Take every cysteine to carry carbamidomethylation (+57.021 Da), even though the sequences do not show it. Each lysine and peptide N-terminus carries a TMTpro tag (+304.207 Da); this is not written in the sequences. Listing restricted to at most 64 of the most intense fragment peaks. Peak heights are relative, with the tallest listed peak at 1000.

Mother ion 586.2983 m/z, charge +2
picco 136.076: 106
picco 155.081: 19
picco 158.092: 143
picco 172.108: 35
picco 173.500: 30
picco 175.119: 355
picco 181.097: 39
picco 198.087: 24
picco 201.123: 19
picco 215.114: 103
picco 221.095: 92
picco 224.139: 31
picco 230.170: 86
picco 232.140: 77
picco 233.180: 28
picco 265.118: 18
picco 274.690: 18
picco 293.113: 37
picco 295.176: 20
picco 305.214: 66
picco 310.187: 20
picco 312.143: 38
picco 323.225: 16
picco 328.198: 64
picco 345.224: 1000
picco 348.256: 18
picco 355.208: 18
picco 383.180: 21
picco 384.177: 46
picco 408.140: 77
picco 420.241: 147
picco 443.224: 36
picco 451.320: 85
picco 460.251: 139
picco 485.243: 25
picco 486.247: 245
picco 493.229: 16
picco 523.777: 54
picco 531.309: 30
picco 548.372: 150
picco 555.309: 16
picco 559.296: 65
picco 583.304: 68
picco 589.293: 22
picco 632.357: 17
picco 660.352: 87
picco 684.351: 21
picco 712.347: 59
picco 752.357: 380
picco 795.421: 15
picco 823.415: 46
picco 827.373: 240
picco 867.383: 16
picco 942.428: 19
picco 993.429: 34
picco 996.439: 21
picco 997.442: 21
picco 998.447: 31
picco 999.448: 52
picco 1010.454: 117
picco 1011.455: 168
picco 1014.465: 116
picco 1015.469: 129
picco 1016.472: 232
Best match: DYEDLGR (prob. 0.50); YDEDLGR (prob. 0.25)
These differ by one swap of neighbours.
Fragment matches, assuming the first:
175.119	y1
232.140	y2
345.224	y3
460.251	y4
589.293	y5
752.357	y6
420.241	b1
583.304	b2
712.347	b3
827.373	b4
158.092	y1-NH3
215.114	y2-NH3
328.198	y3-NH3
443.224	y4-NH3
555.309	a2
684.351	a3
265.118	int YE-CO
293.113	int YE
408.140	int YED
136.076	immonium Y
305.214	cleaved tag

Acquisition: The sample was taken from Rattus norvegicus. The sample: material: whole brain. The peptides result from digestion with trypsin. Precursors were fragmented using HCD; instrument: Orbitrap Fusion.